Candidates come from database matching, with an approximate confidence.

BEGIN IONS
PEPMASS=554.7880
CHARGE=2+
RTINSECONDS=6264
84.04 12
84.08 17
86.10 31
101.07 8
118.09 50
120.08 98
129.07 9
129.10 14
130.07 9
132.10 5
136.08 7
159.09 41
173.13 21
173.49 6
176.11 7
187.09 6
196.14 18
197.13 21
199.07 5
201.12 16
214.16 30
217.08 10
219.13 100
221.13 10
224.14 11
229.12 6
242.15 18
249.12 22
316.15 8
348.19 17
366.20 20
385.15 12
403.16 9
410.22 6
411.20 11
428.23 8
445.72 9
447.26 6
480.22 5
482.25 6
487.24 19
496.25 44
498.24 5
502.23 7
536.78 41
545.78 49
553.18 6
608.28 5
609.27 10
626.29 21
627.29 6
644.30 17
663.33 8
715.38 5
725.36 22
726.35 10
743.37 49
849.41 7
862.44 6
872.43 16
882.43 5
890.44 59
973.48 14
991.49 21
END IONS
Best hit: QIWSEVFTV (99%)
Precursor mass error: +1.2 ppm | Backbone bonds with an ion: 6 of 8 | Observed mass: 1107.561 Da
Annotated peaks:
| m/z | ion |
|---|---|
| 118.09 | y1 |
| 219.13 | y2 |
| 366.20 | y3 |
| 242.15 | b2 |
| 428.23 | b3 |
| 644.30 | b5 |
| 743.37 | b6 |
| 890.44 | b7 |
| 991.49 | b8 |
| 201.12 | y2-H2O |
| 348.19 | y3-H2O |
| 447.26 | y4-H2O |
| 663.33 | y6-H2O |
| 849.41 | y7-H2O |
| 224.14 | b2-H2O |
| 410.22 | b3-H2O |
| 411.20 | b3-NH3 |
| 498.24 | b4-NH3 |
| 626.29 | b5-H2O |
| 725.36 | b6-H2O |
| 726.35 | b6-NH3 |
| 872.43 | b7-H2O |
| 973.48 | b8-H2O |
| 101.07 | a1 |
| 214.16 | a2 |
| 715.38 | a6 |
| 862.44 | a7 |
| 545.78 | p-H2O++ |
| 199.07 | int SE-H2O |
| 217.08 | int SE |
| 221.13 | int FT-CO |
| 229.12 | int EV |
| 249.12 | int FT |
| 316.15 | int SEV |
| 385.15 | int WSE-H2O |
| 403.16 | int WSE |
| 502.23 | int WSEV |
| 84.04 | imm E-H2O |
| 86.10 | imm L/I |
| 120.08 | imm F |
| 159.09 | imm W |

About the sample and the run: Source organism: Homo sapiens. Conditions of this sample: run type: fraction series; strain: SK-N-MC expressing HLA-A*02:01; material: cells; health: Ewing sarcoma; treatment: interferon gamma; dose: 100 IU/mL; time: 24 h; extract: HLA class I peptides (bb7.2 immunoprecipitation); fraction: 6. Digestion enzyme: none used. Instrument: Orbitrap Fusion, HCD.